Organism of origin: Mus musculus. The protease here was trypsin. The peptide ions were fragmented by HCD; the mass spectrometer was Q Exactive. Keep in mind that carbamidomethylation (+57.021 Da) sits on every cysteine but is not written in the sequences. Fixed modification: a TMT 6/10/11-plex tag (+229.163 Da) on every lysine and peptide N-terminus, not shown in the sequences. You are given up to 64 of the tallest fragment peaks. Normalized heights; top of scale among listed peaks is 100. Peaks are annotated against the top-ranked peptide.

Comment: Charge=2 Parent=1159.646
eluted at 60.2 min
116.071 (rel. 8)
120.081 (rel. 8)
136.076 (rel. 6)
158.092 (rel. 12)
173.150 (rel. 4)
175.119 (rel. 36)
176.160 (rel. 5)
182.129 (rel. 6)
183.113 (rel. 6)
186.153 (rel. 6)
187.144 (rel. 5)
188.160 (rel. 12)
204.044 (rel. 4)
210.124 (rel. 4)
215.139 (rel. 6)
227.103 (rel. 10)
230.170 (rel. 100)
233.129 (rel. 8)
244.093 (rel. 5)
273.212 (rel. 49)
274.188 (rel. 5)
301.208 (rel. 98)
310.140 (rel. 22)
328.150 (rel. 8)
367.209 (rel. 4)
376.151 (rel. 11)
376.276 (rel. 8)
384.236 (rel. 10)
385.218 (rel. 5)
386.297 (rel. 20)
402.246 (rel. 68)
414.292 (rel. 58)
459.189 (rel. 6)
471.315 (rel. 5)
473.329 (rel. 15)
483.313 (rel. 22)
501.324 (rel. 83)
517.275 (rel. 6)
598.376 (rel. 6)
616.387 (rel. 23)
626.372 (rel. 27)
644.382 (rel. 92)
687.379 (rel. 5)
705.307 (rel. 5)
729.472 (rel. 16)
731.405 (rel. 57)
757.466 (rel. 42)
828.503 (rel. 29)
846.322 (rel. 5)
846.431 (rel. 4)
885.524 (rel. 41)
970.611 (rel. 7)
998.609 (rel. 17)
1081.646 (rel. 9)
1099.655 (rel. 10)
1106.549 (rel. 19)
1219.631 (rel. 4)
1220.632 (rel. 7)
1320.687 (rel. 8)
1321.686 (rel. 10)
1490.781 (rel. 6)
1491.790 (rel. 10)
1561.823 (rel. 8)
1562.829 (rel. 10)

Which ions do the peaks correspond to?
imm Y at 136.076, y1-17 at 158.092, y1 at 175.119, int IT-28 at 187.144, int IT at 215.139, whole tag at 230.170, int DQ at 244.093, a1 at 273.212, y2 at 274.188, b1 at 301.208, int PYD at 376.151, y3-18 at 384.236, y3-17 at 385.218, a2 at 386.297, y3 at 402.246, b2 at 414.292, a3 at 473.329, b3-18 at 483.313, b3 at 501.324, y4 at 517.275, a4 at 616.387, b4-18 at 626.372, b4 at 644.382, int PYDTLD at 705.307, a5 at 729.472, y6 at 731.405, b5 at 757.466, b6 at 828.503, y7 at 846.431, b7 at 885.524, a8 at 970.611, b8 at 998.609, b9-18 at 1081.646, b9 at 1099.655, y9 at 1106.549, y10 at 1219.631, y10 M+1 at 1220.632, y11 at 1320.687, y11 M+1 at 1321.686, y13 at 1490.781, y13 M+1 at 1491.790, y14 at 1561.823, y14 M+1 at 1562.829

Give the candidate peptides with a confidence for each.
ALSE(me)IAGITLPYDTLDQVR (prob. 90%)

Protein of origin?
NADH-ubiquinone oxidoreductase 75 kDa subunit, mitochondrial (Ndufs1, Q91VD9), residues 625 to 643.